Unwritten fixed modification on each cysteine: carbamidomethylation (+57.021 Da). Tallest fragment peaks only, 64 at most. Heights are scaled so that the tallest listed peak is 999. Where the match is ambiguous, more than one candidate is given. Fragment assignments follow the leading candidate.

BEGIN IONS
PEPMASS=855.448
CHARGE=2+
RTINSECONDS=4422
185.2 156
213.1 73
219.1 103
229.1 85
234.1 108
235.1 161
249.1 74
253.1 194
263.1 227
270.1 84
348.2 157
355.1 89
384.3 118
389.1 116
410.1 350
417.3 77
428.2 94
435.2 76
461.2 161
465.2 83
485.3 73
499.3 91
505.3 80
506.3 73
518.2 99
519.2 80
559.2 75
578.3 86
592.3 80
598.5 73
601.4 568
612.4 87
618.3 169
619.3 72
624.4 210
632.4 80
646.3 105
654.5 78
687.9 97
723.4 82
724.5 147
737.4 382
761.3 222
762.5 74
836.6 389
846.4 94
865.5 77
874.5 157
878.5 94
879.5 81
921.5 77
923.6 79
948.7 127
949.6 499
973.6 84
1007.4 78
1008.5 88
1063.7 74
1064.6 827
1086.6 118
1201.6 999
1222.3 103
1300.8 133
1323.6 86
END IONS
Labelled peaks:
| m/z | ion |
|---|---|
| 1201.6 | y9 |
| 1064.6 | y8 |
| 601.4 | y9++ |
| 949.6 | y7 |
| 836.6 | y6 |
| 737.4 | y5 |
| 410.1 | b3 |
| 263.1 | b2 |
| 761.3 | b6 |
| 624.4 | y4 |
| 618.3 | a5 |
| 235.1 | a2 |
| 461.2 | y3 |
| 348.2 | y2 |
| 874.5 | b7 |
| 185.2 | y1 |
| 724.5 | y11++ |
| 1300.8 | y10 |
| 1086.6 | b9 |
| 646.3 | b5 |
| 973.6 | b8 |
| 762.5 | b6 isotope |
Shortlist: {"FDFVHDLVLYLYR(+10.01)": 0.99}
Mods: a heavy SILAC label on R13; Chemical formula: C78[13C]6H118N14[15N]4O20; Calculated monoisotopic mass: 1708.8852 Da; Backbone bonds with an ion: 11 of 12; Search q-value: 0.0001; Protein: Clathrin heavy chain 1 (CLTC, Q00610); Residues: 781-793; Species: Homo sapiens; Precursor neutral mass: 1708.881 Da; Order not fixed by the main ion series: F1-D2

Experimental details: The sample material stems from Homo sapiens. Sample details: strain: HEK293 Flp-In T-REx; material: whole cell lysate; medium: SILAC DMEM high glucose with 10% dialyzed FBS; time: 72 h after siRNA transfection; silac mix: TRABD siRNA versus non-targeting siRNA. The enzyme used for digestion was trypsin. Fragmentation was carried out by HCD, with Orbitrap Ascend as the instrument. Fragment masses are of low resolution, good to about 0.5 m/z.